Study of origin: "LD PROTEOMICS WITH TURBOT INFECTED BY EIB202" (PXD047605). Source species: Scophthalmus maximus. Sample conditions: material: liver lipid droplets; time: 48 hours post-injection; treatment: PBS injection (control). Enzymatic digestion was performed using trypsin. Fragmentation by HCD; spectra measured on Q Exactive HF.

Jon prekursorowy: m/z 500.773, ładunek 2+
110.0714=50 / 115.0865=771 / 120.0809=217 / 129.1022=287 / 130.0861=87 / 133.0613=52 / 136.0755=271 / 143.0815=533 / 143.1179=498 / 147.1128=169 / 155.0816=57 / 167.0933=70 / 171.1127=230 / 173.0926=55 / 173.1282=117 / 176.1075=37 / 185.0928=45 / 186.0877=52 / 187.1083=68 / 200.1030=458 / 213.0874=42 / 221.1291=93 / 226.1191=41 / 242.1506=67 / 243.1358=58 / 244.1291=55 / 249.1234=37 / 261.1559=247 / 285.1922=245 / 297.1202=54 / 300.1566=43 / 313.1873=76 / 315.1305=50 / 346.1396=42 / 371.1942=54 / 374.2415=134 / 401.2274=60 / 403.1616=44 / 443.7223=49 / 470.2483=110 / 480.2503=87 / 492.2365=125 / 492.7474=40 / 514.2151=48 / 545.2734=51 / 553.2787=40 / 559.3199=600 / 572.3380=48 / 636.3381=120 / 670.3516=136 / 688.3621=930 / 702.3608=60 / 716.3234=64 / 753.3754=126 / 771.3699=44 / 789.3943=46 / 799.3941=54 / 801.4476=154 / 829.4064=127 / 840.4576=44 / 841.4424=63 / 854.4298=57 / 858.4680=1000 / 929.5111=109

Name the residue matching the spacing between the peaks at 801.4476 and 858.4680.
The distance between the peaks is 57.0204, which fits the residue mass of glycine (G), 57.0215.

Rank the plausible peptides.
AAGLEGQLNK [very high]

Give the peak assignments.
858.4680: y8, 688.3621: y6, 115.0865: a2, 559.3199: y5, 143.0815: b2, 143.1179: int(GL-CO), 200.1030: b3, 129.1022: y1-H2O, 261.1559: y2, 285.1922: a4, 171.1127: int(GL), 147.1128: y1, 801.4476: y7, 670.3516: y6-H2O, 374.2415: y3, 929.5111: y9, 130.0861: y1-NH3, 313.1873: b4, 242.1506: int(QL), 841.4424: y8-NH3, 401.2274: y7++, 243.1358: int(LE), 854.4298: b9, 244.1291: y2-NH3, 297.1202: int(EGQ-H2O), 371.1942: int(AGLE), 186.0877: int(GQ), 315.1305: int(EGQ), 840.4576: y8-H2O, 300.1566: int(GLE)